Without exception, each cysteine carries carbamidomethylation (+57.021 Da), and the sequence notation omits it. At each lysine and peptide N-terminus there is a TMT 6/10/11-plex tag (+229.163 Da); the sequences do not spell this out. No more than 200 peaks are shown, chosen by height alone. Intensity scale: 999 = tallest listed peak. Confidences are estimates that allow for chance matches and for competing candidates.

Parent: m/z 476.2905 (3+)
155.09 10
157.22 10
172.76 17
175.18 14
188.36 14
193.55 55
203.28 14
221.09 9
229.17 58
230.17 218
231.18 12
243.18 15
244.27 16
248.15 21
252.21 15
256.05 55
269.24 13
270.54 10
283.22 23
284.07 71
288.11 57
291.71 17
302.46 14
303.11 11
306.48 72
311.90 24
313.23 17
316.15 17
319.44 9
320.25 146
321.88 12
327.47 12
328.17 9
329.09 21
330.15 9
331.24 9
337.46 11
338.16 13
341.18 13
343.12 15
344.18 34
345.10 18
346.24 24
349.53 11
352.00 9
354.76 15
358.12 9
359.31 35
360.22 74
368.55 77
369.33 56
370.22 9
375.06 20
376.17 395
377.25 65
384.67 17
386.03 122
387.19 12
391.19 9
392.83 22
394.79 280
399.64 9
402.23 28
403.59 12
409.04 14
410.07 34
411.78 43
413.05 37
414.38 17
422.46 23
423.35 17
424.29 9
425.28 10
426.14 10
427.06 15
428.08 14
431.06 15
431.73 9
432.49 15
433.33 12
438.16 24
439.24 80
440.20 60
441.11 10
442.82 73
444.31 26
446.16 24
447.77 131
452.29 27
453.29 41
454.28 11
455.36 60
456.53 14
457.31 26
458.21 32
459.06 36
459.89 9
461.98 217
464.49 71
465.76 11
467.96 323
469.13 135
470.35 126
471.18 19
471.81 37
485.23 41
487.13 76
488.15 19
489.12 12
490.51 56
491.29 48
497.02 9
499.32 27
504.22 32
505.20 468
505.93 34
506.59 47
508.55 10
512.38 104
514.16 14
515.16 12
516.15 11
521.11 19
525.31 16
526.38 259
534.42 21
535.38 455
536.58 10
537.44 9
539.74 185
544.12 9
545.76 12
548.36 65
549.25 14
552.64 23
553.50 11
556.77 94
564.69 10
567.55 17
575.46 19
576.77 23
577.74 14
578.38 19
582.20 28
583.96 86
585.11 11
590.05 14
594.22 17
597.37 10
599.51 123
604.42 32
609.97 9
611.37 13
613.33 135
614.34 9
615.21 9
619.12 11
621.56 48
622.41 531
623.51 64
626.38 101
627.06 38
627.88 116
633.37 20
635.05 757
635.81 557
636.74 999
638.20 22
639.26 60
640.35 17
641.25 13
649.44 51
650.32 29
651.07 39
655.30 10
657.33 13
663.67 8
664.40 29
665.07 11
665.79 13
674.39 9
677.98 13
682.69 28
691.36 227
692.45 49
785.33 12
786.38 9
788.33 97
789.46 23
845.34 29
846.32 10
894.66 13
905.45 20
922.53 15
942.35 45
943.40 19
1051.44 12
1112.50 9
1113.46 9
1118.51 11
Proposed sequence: RVPGPWEK
Estimated probability: 99%
PTMs: only the fixed ones
Precursor error: -0.1 ppm
Share of listed intensity explained: 23%
Bond coverage: 6 of 7
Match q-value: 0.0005
From protein: Serine/threonine-protein kinase LMTK3 (Lmtk3, Q5XJV6)
Location: 1006-1013
Precursor neutral mass: 1425.850 Da
Stretches of unproven order: R1-V2
Fragment assignments: b4(2+) at 320.25; y1 at 376.17; y1+i at 377.25; y4(2+) at 394.79; a2 at 457.31; b6(2+) at 461.98; y6(2+) at 471.81; b2 at 485.23; y2 at 505.20; y7-18(2+) at 512.38; b7(2+) at 526.38; b3 at 582.20; b4 at 639.26; b4+i at 640.35; y3 at 691.36; y3+i at 692.45; y4 at 788.33; y4+i at 789.46; y5 at 845.34; y5+i at 846.32; y6 at 942.35; y6+i at 943.40

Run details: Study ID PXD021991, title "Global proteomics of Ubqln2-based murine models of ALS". Species in the dataset: Homo sapiens and Mus musculus. Recorded for this sample: material: hippocampus; tmt channels: Ubqln2 knockout and wild type littermates mixed; method: TMT10-plex SPS-MS3, Orbitrap Fusion; fraction: 4. Protease for the digest: trypsin. The method of fragmentation was CID. Fragments were measured at unit resolution, so match them within 0.5 m/z.